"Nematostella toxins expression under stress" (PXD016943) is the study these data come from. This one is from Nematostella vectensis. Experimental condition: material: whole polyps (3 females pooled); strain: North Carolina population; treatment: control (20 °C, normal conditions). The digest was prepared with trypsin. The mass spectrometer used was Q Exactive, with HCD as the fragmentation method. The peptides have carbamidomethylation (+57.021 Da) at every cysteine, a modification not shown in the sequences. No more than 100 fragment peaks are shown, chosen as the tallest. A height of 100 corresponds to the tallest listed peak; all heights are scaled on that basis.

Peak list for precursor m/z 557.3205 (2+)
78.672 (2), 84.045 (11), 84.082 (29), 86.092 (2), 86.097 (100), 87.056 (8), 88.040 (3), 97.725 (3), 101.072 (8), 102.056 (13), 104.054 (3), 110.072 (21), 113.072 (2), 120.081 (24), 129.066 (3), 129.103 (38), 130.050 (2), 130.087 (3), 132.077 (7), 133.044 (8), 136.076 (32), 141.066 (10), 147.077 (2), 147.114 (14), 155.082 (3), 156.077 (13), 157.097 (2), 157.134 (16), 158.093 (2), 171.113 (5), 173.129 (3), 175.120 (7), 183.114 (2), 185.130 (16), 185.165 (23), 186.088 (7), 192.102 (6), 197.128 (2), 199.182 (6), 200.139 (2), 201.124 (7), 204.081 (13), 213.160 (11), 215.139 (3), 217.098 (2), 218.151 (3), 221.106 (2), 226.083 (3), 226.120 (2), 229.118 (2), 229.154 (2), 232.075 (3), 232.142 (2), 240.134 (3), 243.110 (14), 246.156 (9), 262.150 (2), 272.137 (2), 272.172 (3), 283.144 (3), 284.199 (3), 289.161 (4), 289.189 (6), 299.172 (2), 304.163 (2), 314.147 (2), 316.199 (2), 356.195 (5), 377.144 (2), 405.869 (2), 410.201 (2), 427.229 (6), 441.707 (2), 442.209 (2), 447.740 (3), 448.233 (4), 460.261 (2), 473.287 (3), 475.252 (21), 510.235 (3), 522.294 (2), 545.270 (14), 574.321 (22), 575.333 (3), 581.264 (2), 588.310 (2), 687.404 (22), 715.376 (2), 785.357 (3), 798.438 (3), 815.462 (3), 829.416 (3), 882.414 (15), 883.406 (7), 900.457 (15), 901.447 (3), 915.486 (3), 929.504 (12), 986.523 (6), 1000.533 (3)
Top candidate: LANQLVGEAAK
Probability: 99%
Could also be: none
Modified residues: none | Theoretical neutral mass: 1112.6190 Da | Explained intensity: 49% | Bond coverage: 9 of 10 | Protein match: BRO1 domain-containing protein (NEMVEDRAFT_v1g181204, A7RRP2) | Measured neutral mass: 1112.626 Da | Order taken from the database: G7-E8
Interpreted peaks: [(84.045, "E-H2O immonium"), (84.082, "K-NH3 immonium"), (86.097, "L/I immonium"), (87.056, "N immonium"), (101.072, "Q immonium"), (102.056, "E immonium"), (129.103, "y1-H2O"), (130.087, "y1-NH3"), (147.114, "y1"), (157.134, "a2"), (185.130, "b2"), (200.139, "y2-H2O"), (201.124, "y2-NH3"), (218.151, "y2"), (289.189, "y3"), (299.172, "b3"), (314.147, "ANQ internal"), (356.195, "NQL internal"), (410.201, "b4-NH3"), (427.229, "b4"), (475.252, "y5"), (522.294, "b5-H2O"), (574.321, "y6"), (687.404, "y7"), (798.438, "y8-NH3"), (815.462, "y8"), (929.504, "y9"), (1000.533, "y10")]